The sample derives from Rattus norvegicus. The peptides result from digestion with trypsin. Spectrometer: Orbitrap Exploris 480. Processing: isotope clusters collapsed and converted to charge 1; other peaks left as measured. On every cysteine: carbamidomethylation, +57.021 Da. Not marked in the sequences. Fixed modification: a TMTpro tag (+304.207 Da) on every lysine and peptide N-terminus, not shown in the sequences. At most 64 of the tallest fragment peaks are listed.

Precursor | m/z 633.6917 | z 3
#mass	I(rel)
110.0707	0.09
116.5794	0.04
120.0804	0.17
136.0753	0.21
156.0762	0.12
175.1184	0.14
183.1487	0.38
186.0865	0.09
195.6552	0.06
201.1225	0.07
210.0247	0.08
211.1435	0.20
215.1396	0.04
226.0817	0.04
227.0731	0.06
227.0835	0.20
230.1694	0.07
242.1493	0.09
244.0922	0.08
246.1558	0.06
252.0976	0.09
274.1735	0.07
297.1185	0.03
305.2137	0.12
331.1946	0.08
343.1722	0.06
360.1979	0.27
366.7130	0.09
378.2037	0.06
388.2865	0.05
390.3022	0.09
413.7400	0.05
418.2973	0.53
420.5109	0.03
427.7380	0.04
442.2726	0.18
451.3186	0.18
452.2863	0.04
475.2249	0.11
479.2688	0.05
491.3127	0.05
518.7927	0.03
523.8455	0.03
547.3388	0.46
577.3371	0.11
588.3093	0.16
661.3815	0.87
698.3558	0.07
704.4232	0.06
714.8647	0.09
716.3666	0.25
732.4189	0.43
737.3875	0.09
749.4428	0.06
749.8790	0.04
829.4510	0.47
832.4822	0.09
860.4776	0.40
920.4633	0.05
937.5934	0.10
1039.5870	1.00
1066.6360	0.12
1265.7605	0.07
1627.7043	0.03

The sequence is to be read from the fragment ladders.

The precursor appears at m/z 633.6917 with charge 3+; its neutral mass is 1898.053 Da.

Starting from water plus a proton (19.018), the y series reads from the C-terminus:
y1 175.1184: +156.1006 = R
y2 246.1558: +71.0374 = A
y3 360.1979: +114.0421 = N
y4 475.2249: +115.0270 = D
y5 588.3093: +113.0844 = L/I
y6 716.3666: +128.0573 = Q
y7 829.4510: +113.0844 = L/I
y9 1039.5870: +210.1360 = a gap that fits L/I + P (order open)
What is left from the last y ion to MH+: 859.47 = residues left unassigned

Here is the b series, read from the N-terminus and starting from a proton (1.007):
b1 418.2973: +417.2900 = L/I with the terminal +304.21
b2 547.3388: +129.0415 = E
b3 661.3815: +114.0427 = N
b4 732.4189: +71.0374 = A
b5 860.4776: +128.0587 = Q

These steps get as far as LENAQ[210.1360 Da]LQLDNAR, leaving the gaps open. Mass does not tell L from I, so L stands for either.

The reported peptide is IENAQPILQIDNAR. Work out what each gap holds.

210.1360 = PI (calculated 210.137)
Its calculated mass is 1898.055 Da, and the precursor gives 1898.053.

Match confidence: 0.99
Peak assignments: 175.1184 = y1, 183.1487 = int(PI-CO), 186.0865 = int(NA), 211.1435 = int(PI), 226.0817 = int(EN-H2O), 242.1493 = int(LQ), 244.0922 = int(EN), 246.1558 = y2, 305.2137 = whole tag, 343.1722 = y3-NH3, 360.1979 = y3, 390.3022 = a1, 418.2973 = b1, 452.2863 = int(QPIL), 475.2249 = y4, 547.3388 = b2, 588.3093 = y5, 661.3815 = b3, 698.3558 = y6-H2O, 704.4232 = a4, 716.3666 = y6, 732.4189 = b4, 829.4510 = y7, 832.4822 = a5, 860.4776 = b5, 1039.5870 = y9